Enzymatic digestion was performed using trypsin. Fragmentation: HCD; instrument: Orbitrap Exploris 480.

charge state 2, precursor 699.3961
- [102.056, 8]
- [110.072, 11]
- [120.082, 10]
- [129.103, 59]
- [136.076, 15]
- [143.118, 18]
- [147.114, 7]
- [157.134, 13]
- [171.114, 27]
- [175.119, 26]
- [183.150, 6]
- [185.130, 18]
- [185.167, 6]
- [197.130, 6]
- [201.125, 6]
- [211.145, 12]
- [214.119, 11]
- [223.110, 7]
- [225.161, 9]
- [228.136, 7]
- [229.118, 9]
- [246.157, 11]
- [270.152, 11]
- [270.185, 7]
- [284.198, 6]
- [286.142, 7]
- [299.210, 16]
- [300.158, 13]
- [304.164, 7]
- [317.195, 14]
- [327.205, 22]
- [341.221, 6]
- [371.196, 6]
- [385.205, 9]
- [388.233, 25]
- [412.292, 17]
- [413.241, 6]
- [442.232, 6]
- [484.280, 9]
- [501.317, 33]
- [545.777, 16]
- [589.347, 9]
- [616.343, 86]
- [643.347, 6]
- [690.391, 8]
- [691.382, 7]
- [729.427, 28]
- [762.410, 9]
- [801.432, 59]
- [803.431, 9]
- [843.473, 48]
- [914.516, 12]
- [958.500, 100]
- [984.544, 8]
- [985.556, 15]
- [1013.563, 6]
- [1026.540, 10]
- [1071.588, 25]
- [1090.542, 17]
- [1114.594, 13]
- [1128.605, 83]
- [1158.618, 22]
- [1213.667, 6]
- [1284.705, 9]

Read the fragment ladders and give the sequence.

The precursor, m/z 699.3961 with charge state 2+, has neutral mass 1396.778 Da.

The y series is read from the C-terminus and starts from water plus a proton (19.018):
y1 175.119: +156.101 = R
y2 246.157: +71.038 = A
y3 317.195: +71.038 = A
y4 388.233: +71.038 = A
y5 501.317: +113.084 = L/I
y6 616.343: +115.026 = D
y7 729.427: +113.084 = L/I
y8 843.473: +114.046 = N
y9 958.500: +115.027 = D
y10 1071.588: +113.088 = L/I
y11 1128.605: +57.017 = G
y? 1284.705: +156.100 = possibly R, or G + V
The gap from the last y ion to the whole peptide (MH+) is 113.08, which corresponds to L/I

Reading the b ions from the N-terminus, with a proton (1.007) as the start:
b2 171.114: +170.107 = possibly A + V, or G + L/I
b3 270.185: +99.071 = V
b4 327.205: +57.020 = G

Joining the ladders at b 171.114 and y 1284.705: 57.03 = G

The sequence assigned to this spectrum is LGVGLDNIDLAAAR, and its computed mass is 1396.767 Da. Note that the steps do not separate L from I.

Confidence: very strong
Assigned peaks: 175.119: y1, 246.157: y2, 317.195: y3, 388.233: y4, 501.317: y5, 616.343: y6, 729.427: y7, 843.473: y8, 958.500: y9, 1071.588: y10, 1128.605: y11, 1284.705: y13, 171.114: b2, 270.185: b3, 327.205: b4, 143.118: a2, 299.210: a4, 690.391: precursor-H2O++, 201.125: internal LD-CO, 214.119: internal GVG, 228.136: internal NI, 229.118: internal LD, 286.142: internal GLD, 300.158: internal DLA, 371.196: internal DLAA
Probable second peptide in the scan: AIVEALPAVEMVR, 2+, precursor 699.40. Ions: 185.130: b2, 284.198: b3, 413.241: b4, 484.280: b5, 801.432: y7, 914.516: y8, 985.556: y9, 1114.594: y10, 1213.667: y11